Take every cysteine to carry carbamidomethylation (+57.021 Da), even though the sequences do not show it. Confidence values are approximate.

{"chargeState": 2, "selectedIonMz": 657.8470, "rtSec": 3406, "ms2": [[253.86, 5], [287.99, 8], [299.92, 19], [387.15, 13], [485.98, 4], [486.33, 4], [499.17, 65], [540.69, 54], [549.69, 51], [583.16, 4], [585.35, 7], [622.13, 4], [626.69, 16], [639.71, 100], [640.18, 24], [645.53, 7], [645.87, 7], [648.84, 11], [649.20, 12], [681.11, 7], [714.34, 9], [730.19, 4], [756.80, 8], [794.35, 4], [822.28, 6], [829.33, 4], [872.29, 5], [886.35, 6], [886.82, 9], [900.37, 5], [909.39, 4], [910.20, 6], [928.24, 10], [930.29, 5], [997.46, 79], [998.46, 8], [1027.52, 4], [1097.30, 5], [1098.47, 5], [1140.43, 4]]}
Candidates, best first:
#1 DTTPDAEVVVIR, probability 0.99
Precursor error: -2.5 ppm | Explained intensity: 60% | Bonds covered: 8 of 11 | Observed mass: 1313.679 Da | Order not fixed by the main ion series: D1-T2, P4-A6
Matched peaks: y_2 (287.99) | y_3 (387.15) | y_4 (486.33) | y_5 (585.35) | y_6 (714.34) | y_9 (997.46) | y_9++ (499.17) | y_10 (1098.47) | y_10++ (549.69) | b_7 (730.19) | b_8 (829.33) | b_9 (928.24) | b_10 (1027.52) | b_11 (1140.43) | y_10-H2O++ (540.69) | b_3-H2O (299.92) | b_6-H2O (583.16) | precursor-H2O++ (648.84) | y_9 13C (998.46)

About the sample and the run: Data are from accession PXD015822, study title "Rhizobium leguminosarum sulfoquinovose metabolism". The biological source of the sample is Rhizobium cf. leguminosarum. Proteins were cut into peptides with trypsin. MS instrument: LTQ Orbitrap Elite | fragmentation: CID. The fragment scans are low resolution (about ±0.5 m/z).